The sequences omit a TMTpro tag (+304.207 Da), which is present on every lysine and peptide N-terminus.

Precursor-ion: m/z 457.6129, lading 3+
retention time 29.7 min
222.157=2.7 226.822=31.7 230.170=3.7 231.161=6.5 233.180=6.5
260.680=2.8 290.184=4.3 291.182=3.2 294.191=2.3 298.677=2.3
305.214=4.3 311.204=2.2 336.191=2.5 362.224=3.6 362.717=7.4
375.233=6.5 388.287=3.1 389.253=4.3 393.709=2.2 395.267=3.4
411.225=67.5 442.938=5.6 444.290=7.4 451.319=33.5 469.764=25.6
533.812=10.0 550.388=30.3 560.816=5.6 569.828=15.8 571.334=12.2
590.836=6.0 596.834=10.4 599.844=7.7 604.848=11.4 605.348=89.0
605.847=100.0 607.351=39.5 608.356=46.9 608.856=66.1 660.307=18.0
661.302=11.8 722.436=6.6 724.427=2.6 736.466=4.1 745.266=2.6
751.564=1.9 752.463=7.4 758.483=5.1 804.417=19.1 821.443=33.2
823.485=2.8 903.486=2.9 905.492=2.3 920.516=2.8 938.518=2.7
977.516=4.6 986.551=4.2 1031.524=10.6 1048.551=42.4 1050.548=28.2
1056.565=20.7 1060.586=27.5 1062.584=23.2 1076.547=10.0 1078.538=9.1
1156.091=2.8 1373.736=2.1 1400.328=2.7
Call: RSTGDVK 0.95
Modified residues: only the fixed ones
Calculated monoisotopic mass: 1369.8175 Da
Mass error: -0.4 ppm
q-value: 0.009
Explained peaks:
m/z 231.161: b1^2
m/z 305.214: tag ion
m/z 411.225: b5^2
m/z 451.319: y1
m/z 550.388: y2
m/z 722.436: y4
m/z 804.417: b5-NH3
m/z 821.443: b5
m/z 823.485: y5
m/z 903.486: b6-NH3
m/z 920.516: b6

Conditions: Proteins were cut into peptides with trypsin. Run on Orbitrap Fusion Lumos.